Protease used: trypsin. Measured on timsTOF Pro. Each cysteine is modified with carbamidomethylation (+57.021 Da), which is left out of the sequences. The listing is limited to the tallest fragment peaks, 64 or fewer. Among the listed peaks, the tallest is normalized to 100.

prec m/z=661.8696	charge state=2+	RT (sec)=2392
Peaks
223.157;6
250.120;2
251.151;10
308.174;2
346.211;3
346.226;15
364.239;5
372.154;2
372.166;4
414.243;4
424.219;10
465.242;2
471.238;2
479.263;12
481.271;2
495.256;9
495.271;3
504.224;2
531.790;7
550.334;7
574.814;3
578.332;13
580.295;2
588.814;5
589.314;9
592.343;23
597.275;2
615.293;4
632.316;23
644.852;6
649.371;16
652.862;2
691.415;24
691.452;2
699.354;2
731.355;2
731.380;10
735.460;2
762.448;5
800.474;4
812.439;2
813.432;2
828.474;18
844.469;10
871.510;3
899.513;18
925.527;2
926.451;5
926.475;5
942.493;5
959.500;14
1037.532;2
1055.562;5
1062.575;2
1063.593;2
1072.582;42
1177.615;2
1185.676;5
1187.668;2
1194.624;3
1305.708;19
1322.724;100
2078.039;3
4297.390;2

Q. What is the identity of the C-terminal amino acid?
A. Lysine [K].

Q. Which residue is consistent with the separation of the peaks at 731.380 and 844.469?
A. The peaks are 113.089 apart, matching leucine or isoleucine (L/I) with residue mass 113.084.

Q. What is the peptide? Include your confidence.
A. HLIDLVHAYNK [99%]

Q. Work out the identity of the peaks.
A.
ion	m/z
a2	223.157
b2	251.151
internal-VHA	308.174
b6 2+	346.211
b3-H2O	346.226
b3	364.239
internal-HAY	372.166
y3	424.219
internal-VHAY	471.238
b4	479.263
y4	495.256
b9 2+	531.790
b10-NH3 2+	580.295
b10 2+	588.814
b5	592.343
y5-NH3	615.293
y5	632.316
p-H2O 2+	652.862
b6	691.415
y6	731.380
a7	800.474
b7	828.474
y7	844.469
b8	899.513
y8	959.500
y9-NH3	1055.562
b9	1062.575
y9	1072.582
y10	1185.676
p	1322.724

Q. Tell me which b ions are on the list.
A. b2, b3, b4, b5, b6, b7, b8, b9 and b10.

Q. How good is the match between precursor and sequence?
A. m/z (calc) = 661.8644; error = +7.8 ppm.

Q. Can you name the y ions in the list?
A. y3, y4, y5, y6, y7, y8, y9 and y10.